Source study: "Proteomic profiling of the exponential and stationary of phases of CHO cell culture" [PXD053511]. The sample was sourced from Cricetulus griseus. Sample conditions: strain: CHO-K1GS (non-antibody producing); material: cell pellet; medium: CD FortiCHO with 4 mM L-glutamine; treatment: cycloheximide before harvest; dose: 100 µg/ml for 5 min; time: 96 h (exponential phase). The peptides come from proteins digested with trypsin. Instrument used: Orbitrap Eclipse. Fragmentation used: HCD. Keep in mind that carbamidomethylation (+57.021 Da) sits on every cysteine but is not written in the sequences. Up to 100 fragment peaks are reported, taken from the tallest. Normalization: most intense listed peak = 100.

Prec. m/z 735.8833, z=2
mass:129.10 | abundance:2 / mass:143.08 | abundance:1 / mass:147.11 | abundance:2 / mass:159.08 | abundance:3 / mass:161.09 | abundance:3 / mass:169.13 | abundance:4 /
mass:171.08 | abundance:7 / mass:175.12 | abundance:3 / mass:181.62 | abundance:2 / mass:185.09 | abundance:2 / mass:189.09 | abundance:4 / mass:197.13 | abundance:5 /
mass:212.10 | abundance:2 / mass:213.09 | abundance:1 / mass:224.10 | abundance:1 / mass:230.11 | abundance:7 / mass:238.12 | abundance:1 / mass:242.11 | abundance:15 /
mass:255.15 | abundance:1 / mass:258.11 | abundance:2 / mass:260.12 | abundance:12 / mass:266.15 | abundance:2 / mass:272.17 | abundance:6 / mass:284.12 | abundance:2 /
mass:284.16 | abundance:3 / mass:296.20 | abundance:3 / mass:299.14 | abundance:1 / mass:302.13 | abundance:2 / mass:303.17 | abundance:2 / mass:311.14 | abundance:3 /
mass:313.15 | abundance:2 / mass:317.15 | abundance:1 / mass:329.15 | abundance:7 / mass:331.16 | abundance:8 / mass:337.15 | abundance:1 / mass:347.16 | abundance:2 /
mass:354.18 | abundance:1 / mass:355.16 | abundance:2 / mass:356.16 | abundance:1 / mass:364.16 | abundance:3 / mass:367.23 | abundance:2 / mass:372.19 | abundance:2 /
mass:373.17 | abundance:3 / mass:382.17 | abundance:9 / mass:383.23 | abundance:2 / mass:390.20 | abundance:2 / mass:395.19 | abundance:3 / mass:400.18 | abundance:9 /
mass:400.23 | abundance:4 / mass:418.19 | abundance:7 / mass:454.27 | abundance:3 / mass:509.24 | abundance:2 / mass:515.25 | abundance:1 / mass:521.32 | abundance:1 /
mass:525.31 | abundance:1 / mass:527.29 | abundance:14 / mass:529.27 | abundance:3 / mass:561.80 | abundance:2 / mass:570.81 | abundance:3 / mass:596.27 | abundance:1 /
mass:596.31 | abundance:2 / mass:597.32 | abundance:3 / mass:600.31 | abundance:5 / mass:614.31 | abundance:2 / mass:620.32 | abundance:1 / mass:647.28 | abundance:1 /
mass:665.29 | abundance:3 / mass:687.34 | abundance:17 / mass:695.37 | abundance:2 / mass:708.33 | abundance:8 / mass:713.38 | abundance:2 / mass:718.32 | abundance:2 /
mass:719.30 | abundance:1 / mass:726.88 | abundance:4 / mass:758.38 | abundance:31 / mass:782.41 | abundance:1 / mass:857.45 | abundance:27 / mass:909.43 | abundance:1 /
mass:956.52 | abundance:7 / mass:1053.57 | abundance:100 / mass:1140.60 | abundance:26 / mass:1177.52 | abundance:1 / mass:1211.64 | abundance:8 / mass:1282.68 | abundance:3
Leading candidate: TSAASPVVASAEQPR (confidence 99%)
Chemical formula: C61H103N19O23
Protein: Protein phosphatase inhibitor 2 isoform X2 (Ppp1r2, A0A8C2MRA7)
Residues: 19-33
Protein's organism: Cricetulus griseus
Neutral mass: 1469.752 Da
Explained peaks: y10 (1053.57), y7 (758.38), y8 (857.45), y11 (1140.60), y6 (687.34), b3-H2O (242.11), y10++ (527.29), b3 (260.12), b5-H2O (400.18), y12 (1211.64), b4 (331.16), y9 (956.52), b2-H2O (171.08), internal SAA (230.11), b5 (418.19), internal AEQ (329.15), y2 (272.17), internal PV (197.13), y5 (600.31), internal PV-CO (169.13), parent-H2O++ (726.88), y3 (400.23), b2 (189.09), y4 (529.27), y11++ (570.81), internal PVV (296.20), y13 (1282.68), internal SA (159.08), internal SPV (284.16), internal PVVAS (454.27), a2 (161.09), y12-H2O++ (597.32), y1 (175.12), internal AEQ-H2O (311.14), a5 (390.20), b4-H2O (313.15), b8-H2O (695.37), internal EQP (355.16), y11-H2O++ (561.80), internal SPV-H2O (266.15), internal SAA-H2O (212.10), internal EQ (258.11), internal PVVA (367.23), internal SP (185.09), a4 (303.17), b7-H2O (596.31), b7 (614.31), internal SPVV (383.23), b8 (713.38), internal AA (143.08), internal PVVASA (525.31), internal SAAS (317.15), y2-NH3 (255.15), internal EQP-H2O (337.15), b6 (515.25)